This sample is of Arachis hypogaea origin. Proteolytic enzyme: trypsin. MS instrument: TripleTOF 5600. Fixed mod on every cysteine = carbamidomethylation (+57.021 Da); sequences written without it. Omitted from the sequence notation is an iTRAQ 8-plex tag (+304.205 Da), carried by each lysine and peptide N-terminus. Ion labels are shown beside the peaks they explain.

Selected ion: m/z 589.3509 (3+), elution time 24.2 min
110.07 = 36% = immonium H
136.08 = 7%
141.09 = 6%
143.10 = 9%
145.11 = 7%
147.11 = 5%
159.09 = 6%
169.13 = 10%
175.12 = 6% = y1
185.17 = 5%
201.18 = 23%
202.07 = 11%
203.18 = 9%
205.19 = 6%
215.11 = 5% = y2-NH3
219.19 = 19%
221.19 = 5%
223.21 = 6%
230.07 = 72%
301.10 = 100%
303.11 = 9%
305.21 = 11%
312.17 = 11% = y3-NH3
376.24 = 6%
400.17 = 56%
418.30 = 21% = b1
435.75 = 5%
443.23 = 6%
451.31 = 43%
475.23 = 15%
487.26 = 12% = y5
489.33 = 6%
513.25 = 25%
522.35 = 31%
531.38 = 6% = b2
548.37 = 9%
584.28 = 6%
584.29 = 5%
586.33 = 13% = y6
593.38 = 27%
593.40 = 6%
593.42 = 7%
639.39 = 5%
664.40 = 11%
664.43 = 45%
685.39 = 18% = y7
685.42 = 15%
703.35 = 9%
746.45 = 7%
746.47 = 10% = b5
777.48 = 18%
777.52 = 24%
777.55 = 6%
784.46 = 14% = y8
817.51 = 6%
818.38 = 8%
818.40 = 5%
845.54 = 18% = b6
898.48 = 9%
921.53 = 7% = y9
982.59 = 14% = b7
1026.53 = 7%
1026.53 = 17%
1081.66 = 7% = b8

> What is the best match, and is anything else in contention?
{"ILASGVHVVVGTPGR": "99%"}